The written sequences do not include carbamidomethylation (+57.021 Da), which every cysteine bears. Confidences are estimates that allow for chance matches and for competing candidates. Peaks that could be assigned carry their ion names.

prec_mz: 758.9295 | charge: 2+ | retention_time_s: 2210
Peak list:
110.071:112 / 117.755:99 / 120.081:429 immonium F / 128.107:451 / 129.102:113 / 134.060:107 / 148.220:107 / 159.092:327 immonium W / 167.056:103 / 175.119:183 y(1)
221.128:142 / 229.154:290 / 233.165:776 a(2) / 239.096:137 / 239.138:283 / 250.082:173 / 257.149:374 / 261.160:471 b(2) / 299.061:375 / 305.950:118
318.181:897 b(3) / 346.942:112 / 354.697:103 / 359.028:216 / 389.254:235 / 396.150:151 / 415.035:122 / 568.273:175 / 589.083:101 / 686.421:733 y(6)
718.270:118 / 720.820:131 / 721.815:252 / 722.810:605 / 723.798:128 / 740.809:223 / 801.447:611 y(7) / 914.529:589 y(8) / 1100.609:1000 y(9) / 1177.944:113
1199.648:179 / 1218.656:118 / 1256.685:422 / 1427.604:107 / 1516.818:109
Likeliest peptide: IFGVWLDGVEILR
P(correct): 0.99
Molecular formula: C73H113N17O18
Calculated mass: 1515.8449 Da
Precursor error: -0.3 ppm
Backbone bonds with an ion: 7 of 12
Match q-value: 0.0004
Neutral mass: 1515.844 Da
Order taken from the database: I1-F2, G8-L12

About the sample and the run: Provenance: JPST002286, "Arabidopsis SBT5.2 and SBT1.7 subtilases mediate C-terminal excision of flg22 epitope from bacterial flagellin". The sample: organism: Arabidopsis thaliana; strain: Columbia; material: native 2D gel piece of submerged culture medium; genotype: wild type; medium: B5 liquid medium with 1% sucrose; extract: in-gel Lys-C/trypsin digest. The protease used was trypsin. Setup: Q Exactive, HCD.